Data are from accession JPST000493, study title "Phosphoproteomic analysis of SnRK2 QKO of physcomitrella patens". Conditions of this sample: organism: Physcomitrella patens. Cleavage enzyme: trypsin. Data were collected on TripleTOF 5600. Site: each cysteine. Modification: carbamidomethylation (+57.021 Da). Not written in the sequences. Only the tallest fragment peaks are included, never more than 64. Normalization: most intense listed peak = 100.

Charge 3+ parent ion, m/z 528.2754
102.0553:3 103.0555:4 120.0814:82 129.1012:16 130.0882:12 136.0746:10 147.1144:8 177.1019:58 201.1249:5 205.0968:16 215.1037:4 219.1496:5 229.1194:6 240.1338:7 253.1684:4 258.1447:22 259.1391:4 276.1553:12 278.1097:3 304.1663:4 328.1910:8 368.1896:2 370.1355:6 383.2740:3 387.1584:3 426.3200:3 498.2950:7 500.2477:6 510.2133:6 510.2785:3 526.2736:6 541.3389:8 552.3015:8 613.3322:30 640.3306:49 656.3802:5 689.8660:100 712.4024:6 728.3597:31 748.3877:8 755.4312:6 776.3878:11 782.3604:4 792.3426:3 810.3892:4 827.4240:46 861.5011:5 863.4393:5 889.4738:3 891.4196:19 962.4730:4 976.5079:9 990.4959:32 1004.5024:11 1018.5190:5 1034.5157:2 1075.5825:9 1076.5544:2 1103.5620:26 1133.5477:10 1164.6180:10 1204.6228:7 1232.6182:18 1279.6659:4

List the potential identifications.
{"GFVDLLRDDYIEK": "99%"}

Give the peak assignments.
y1 at 147.1144 | y2 at 276.1553 | y4 at 552.3015 | y6 at 782.3604 | y8^2 at 526.2736 | y9 at 1164.6180 | y10 at 1279.6659 | y10^2 at 640.3306 | y11^2 at 689.8660 | b2 at 205.0968 | b3 at 304.1663 | y1-H2O at 129.1012 | y1-NH3 at 130.0882 | y2-H2O at 258.1447 | y8-NH3 at 1034.5157 | a2 at 177.1019 | internal DL-CO at 201.1249 | internal VD at 215.1037 | internal DL at 229.1194 | internal LLR at 383.2740 | internal LRDD at 500.2477 | imm. E at 102.0553 | imm. F at 120.0814 | imm. Y at 136.0746

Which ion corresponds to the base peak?
Identity of m/z 689.8660: y11^2 - the last 11 residues (VDLLRDDYIEK), charge 2+.

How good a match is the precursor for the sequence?
Calculated m/z: 528.2752; error: +0.3 ppm.